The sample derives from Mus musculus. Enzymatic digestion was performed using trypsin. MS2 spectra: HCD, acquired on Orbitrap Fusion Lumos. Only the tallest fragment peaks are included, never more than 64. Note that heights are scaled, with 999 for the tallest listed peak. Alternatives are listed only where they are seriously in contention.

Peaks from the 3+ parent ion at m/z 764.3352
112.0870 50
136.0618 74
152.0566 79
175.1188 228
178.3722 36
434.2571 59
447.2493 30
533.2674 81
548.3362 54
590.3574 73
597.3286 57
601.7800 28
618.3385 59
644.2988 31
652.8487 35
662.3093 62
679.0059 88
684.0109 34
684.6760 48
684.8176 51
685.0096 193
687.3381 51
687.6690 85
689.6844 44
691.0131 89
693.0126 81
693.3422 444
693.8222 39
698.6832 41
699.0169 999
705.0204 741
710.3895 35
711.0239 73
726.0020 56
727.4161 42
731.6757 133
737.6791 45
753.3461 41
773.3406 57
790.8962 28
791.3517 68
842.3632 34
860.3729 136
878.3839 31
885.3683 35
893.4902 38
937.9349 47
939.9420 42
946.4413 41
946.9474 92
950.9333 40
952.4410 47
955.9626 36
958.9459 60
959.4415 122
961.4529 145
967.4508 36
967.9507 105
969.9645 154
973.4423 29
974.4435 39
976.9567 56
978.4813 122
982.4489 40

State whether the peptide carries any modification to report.
Yes. Reportable: a TMTpro tag on the N-terminus, phosphorylation on S5 and phosphorylation on S8.

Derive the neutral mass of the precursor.
With 1.00728 as the proton mass, (m/z − 1.00728) × 3 = 2289.984 Da.

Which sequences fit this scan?
(tmtpro)-ERHPS(ph)WRS(ph)EETQER 0.99

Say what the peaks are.
112.0870: immonium R-NH3 | 175.1188: y1 | 434.2571: b1 | 447.2493: b5-H3PO4^2 | 533.2674: y4 | 590.3574: b2 | 601.7800: y9-H3PO4^2 | 618.3385: b7-H3PO4^2 | 644.2988: y5-H2O | 662.3093: y5 | 710.3895: b3-NH3 | 727.4161: b3 | 731.6757: precursor-H3PO4^3 | 773.3406: y6-H2O | 791.3517: y6 | 860.3729: y7-H3PO4 | 893.4902: b5-H3PO4 | 974.4435: b5-NH3